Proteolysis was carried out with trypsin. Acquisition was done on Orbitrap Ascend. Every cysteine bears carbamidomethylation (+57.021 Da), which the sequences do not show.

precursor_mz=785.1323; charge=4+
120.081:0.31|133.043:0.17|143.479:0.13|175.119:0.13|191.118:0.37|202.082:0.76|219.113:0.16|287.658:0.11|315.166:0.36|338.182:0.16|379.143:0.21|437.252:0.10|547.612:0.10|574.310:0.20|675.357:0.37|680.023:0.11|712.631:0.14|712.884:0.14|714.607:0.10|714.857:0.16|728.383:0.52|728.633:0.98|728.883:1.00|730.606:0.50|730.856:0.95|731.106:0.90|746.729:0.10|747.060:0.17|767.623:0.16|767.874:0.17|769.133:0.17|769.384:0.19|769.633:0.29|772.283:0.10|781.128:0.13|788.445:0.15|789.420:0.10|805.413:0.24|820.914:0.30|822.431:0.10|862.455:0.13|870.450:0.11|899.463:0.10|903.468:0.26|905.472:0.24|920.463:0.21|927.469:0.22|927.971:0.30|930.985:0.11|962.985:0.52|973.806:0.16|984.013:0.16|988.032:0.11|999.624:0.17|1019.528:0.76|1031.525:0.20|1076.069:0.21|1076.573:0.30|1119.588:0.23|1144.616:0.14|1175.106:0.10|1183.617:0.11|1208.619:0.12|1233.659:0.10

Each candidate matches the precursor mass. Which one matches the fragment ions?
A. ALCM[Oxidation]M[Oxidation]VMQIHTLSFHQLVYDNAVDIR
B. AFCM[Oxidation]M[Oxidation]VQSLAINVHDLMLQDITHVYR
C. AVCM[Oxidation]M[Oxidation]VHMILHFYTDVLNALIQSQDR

Candidate B, AFCM[Oxidation]M[Oxidation]VQSLAINVHDLMLQDITHVYR.

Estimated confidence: 0.99
Peak labels:
  175.119 y1
  338.182 y2
  437.252 y3
  574.310 y4
  287.658 y4^2
  675.357 y5
  788.445 y6
  903.468 y7
  1031.525 y8
  1144.616 y9
  820.914 y13^2
  547.612 y13^3
  870.450 y14^2
  927.469 y15^2
  984.013 y16^2
  1019.528 y17^2
  680.023 y17^3
  1076.069 y18^2
  1119.588 y19^2
  746.729 y19^3
  1183.617 y20^2
  789.420 y20^3
  822.431 y21^3
  920.463 y23^3
  973.806 y24^3
  730.606 y24^4
  219.113 b2
  379.143 b3
  772.283 b6
  1175.106 y20-NH3^2
  191.118 a2
  769.133 precursor-CH4SO^4
  315.166 int(VQS)
  120.081 immonium F
  133.043 immonium C(cam)
  730.856 y24^4+i
  731.106 y24^4+2i
  747.060 y19^3+i
  769.384 precursor-CH4SO^4+i
  769.633 precursor-CH4SO^4+2i
  927.971 y15^2+i
  1076.573 y18^2+i